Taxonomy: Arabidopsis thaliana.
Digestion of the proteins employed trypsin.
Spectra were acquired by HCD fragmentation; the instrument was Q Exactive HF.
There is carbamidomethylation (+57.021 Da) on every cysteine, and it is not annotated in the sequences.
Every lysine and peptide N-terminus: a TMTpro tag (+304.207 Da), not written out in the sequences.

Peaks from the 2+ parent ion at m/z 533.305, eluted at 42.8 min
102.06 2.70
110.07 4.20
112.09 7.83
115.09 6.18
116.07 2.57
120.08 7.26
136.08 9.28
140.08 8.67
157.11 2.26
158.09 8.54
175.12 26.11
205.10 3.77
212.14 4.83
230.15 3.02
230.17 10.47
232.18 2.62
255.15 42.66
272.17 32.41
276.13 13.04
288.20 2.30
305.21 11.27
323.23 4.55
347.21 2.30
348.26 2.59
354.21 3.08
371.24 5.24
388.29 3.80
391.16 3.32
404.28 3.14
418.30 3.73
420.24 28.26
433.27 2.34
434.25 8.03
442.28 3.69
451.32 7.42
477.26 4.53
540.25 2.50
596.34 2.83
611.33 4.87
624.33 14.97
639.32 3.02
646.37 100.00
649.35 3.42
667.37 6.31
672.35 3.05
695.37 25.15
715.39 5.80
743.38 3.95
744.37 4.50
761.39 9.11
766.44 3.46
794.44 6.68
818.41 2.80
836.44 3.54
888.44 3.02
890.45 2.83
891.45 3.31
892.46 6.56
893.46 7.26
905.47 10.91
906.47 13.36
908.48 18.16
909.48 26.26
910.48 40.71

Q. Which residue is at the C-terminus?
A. It is arginine (R).

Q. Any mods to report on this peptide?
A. Yes. Modification list: deamidation on N1.

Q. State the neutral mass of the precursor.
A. With 1.00728 as the proton mass, (m/z − 1.00728) × 2 = 1064.595 Da.

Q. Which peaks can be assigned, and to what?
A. 175.12 y1+, 272.17 y2+, 371.24 y3+, 442.28 y4+, 646.37 y6+, 420.24 b1+, 477.26 b2+, 624.33 b3+, 695.37 b4+, 794.44 b5+, 157.11 y1-H2O+, 158.09 y1-NH3+, 255.15 y2-NH3+, 354.21 y3-NH3+, 596.34 a3+, 667.37 a4+, 766.44 a5+, 205.10 int GF, 276.13 int GFA, 112.09 immonium R-NH3, 120.08 immonium F, 305.21 whole tag

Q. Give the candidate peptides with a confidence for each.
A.
1. N(deam)GFAVPR (prob. 0.99)

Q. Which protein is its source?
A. (thale cress) hypothetical protein (AT9943_LOCUS613, A0A7G2DV64), residues 47 to 53; number of other genes with the same peptide: 3.